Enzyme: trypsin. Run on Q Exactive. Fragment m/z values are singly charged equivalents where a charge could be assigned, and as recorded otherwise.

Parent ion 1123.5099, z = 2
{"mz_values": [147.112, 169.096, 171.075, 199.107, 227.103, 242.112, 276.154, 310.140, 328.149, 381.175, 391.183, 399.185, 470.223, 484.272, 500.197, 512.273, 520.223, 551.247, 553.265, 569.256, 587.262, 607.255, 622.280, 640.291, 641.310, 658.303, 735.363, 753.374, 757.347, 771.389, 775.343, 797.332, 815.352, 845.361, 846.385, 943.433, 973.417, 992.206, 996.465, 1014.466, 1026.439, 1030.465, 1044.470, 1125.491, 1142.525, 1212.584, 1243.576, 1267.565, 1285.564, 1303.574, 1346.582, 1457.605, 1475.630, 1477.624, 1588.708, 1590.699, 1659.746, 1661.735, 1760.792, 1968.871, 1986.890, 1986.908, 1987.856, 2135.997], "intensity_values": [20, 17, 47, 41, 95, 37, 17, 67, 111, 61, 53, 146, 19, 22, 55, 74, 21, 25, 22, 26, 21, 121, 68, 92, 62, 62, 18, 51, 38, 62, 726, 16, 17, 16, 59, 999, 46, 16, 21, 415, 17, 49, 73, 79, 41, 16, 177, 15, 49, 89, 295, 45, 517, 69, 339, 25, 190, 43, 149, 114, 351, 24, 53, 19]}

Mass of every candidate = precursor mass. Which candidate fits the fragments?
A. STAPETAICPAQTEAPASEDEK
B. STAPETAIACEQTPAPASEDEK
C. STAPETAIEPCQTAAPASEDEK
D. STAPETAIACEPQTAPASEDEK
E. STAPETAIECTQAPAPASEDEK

Answer: E

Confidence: confident
Peaks accounted for: 943.43 = y9, 775.34 = y7, 1475.63 = y14, 1014.47 = y10, 1986.89 = y19, 1588.71 = y15, 1346.58 = y13, 1659.75 = y16, 1243.58 = y12, 1760.79 = y17, 399.19 = internal TAPE, 607.26 = y5, 1968.87 = y19-H2O, 328.15 = internal PET, 227.10 = internal PE, 640.29 = b7-H2O, 1303.57 = b13, 1125.49 = y11-NH3, 512.27 = internal PETAI, 310.14 = internal PET-H2O, 771.39 = b8, 641.31 = internal PETAIE, 658.30 = b7, 846.39 = y8, 500.20 = internal PASED, 391.18 = y3, 753.37 = b8-H2O, 1285.56 = b13-H2O, 171.08 = b2-H2O, 1457.61 = y14-H2O, 1142.53 = y11, 199.11 = internal PE-CO, 242.11 = b3-H2O, 569.26 = b6-H2O, 587.26 = b6, 996.47 = y10-H2O, 520.22 = y4, 147.11 = y1, 169.10 = internal AP, 276.15 = y2